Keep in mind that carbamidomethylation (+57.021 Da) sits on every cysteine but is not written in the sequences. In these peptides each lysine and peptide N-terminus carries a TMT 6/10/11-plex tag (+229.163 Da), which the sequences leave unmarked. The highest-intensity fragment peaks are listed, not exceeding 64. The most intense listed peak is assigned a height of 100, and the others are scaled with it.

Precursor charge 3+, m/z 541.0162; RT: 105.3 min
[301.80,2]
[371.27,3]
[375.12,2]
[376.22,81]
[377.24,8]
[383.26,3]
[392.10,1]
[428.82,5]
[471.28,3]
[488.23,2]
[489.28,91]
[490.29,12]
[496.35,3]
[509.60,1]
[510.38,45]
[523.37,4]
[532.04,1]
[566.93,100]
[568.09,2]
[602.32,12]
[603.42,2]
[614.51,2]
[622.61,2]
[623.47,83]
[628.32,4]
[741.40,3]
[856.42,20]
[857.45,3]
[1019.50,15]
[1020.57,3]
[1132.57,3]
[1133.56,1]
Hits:
1. ALTLLDYLIK	moderate, 65%
2. ALTLLDYLLK	very weak, 35%
Fragment ions (best match): 301.80 -> y3^2 | 371.27 -> b5^2 | 376.22 -> y1 | 377.24 -> y1 M+1 | 383.26 -> y4^2 | 428.82 -> b6^2 | 471.28 -> y2-H2O | 489.28 -> y2 | 490.29 -> y2 M+1 | 510.38 -> b7^2 | 566.93 -> b8^2 | 602.32 -> y3 | 603.42 -> y3 M+1 | 614.51 -> b9-H2O^2 | 623.47 -> b9^2 | 628.32 -> b4 | 741.40 -> b5 | 856.42 -> b6 | 857.45 -> b6 M+1 | 1019.50 -> b7 | 1020.57 -> b7 M+1 | 1132.57 -> b8 | 1133.56 -> b8 M+1

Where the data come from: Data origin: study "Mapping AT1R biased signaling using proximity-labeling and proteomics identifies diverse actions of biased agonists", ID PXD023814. The sample was sourced from Homo sapiens. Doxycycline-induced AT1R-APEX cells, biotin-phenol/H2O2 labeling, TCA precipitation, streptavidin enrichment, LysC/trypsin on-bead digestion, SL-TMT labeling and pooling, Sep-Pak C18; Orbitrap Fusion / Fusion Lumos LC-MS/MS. Experimental condition: material: cells (streptavidin-enriched proximity-labeled proteins); genotype: doxycycline-inducible AT1R-APEX overexpression; extract: biotin-streptavidin enrichment; method: TMT multiplexed labeling, Orbitrap. The protein sample was treated with trypsin for digestion. The peptide ions were fragmented by CID. Fragment m/z values are accurate only to about 0.5.